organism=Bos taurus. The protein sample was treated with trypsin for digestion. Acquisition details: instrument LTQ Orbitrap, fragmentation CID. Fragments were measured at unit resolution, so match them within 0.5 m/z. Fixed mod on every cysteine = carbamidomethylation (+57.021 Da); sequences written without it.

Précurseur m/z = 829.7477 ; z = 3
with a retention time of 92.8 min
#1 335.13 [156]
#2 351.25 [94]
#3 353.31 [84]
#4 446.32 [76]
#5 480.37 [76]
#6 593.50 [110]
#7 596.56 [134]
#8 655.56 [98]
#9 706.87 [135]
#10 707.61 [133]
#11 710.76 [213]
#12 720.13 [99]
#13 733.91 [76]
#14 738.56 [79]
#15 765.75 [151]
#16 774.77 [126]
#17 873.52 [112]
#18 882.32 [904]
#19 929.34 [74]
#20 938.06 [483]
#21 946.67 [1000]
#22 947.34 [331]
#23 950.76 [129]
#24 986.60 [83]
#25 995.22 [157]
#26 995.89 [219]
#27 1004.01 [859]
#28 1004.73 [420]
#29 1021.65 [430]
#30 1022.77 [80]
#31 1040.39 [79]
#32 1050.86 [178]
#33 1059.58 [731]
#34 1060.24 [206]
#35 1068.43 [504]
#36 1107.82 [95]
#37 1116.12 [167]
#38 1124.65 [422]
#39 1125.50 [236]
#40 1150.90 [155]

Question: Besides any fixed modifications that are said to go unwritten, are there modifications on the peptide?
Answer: Yes, it bears cyclisation to pyroglutamate on the N-terminus.

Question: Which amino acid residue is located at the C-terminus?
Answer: Arginine, written R.

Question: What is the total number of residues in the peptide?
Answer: Residues: 21.

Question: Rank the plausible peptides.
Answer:
- (-17.03)-QKLQDETNQRLEAENNLAAYR - secure

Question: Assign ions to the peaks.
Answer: {"353.31": "b3", "480.37": "y4", "593.50": "y5", "596.56": "b5", "707.61": "y6", "710.76": "y12++", "733.91": "b12++", "765.75": "y13-H2O++", "774.77": "y13++", "882.32": "y15++", "946.67": "y16++", "950.76": "y8", "995.22": "y17-H2O++", "995.89": "b17-H2O++ or y17-NH3++", "1004.01": "y17++", "1021.65": "y9", "1022.77": "y9 isotope", "1040.39": "b18++", "1068.43": "y18++", "1124.65": "y19++", "1150.90": "y10"}

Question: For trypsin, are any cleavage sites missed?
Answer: 2 missed, following K2 and R10.

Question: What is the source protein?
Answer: Glial fibrillary acidic protein (GFAP, Q28115), residues 149 to 169.

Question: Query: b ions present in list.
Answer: b3, b5, b12 and b18.

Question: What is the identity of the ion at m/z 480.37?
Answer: You are looking at y4 at m/z 480.37, which corresponds to the last 4 residues (AAYR), charge 1+.